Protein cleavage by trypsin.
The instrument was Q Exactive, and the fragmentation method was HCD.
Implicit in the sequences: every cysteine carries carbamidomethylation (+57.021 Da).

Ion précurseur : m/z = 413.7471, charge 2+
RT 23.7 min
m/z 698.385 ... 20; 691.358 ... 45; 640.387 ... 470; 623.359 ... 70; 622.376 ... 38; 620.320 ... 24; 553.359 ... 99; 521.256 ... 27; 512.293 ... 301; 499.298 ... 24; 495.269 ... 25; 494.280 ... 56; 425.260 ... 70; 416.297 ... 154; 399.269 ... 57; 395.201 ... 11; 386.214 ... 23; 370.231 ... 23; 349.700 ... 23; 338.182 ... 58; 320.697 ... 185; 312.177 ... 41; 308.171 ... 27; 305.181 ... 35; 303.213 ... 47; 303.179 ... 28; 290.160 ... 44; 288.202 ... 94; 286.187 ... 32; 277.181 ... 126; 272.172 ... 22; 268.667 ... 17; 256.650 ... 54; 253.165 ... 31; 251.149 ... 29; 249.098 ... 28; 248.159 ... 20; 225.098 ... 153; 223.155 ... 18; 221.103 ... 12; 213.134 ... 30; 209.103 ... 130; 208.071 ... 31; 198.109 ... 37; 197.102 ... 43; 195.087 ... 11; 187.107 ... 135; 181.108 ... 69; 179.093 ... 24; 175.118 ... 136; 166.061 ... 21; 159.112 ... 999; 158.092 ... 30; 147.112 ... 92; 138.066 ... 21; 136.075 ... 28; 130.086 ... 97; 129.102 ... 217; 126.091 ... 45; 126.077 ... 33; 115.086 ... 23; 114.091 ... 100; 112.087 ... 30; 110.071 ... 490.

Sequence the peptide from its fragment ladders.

Given a precursor m/z of 413.7471 and a charge of 2+, the neutral mass equals 825.480 Da.

y ladder (C-terminus first), start = water + proton (19.018):
y1 147.112: +128.094 = K
y2 303.213: +156.101 = R
y3 416.297: +113.084 = L/I
y4 553.359: +137.062 = H
y5 640.387: +87.028 = S
Delta (MH+ - last y): 186.10 = a gap (could be S + V, in either order)

Result: [gap 186.10]SHLRK, incomplete where a mass is shown. Each L may be isoleucine.

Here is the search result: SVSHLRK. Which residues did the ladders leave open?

186.10: SV, 186.100 by calculation
Peptide mass: 825.482 Da (calculated).

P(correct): 99%
Fragment ions: 147.112 -> y_1, 303.213 -> y_2, 416.297 -> y_3, 553.359 -> y_4, 277.181 -> y_4++, 640.387 -> y_5, 320.697 -> y_5++, 370.231 -> y_6++, 187.107 -> b_2, 129.102 -> y_1-H2O, 130.086 -> y_1-NH3, 286.187 -> y_2-NH3, 399.269 -> y_3-NH3, 268.667 -> y_4-NH3++, 622.376 -> y_5-H2O, 623.359 -> y_5-NH3, 159.112 -> a_2, 197.102 -> int. SH-CO, 223.155 -> int. HL-CO, 225.098 -> int. SH, 251.149 -> int. HL, 338.182 -> int. SHL, 494.280 -> int. SHLR, 110.071 -> immonium H, 112.087 -> immonium R-NH3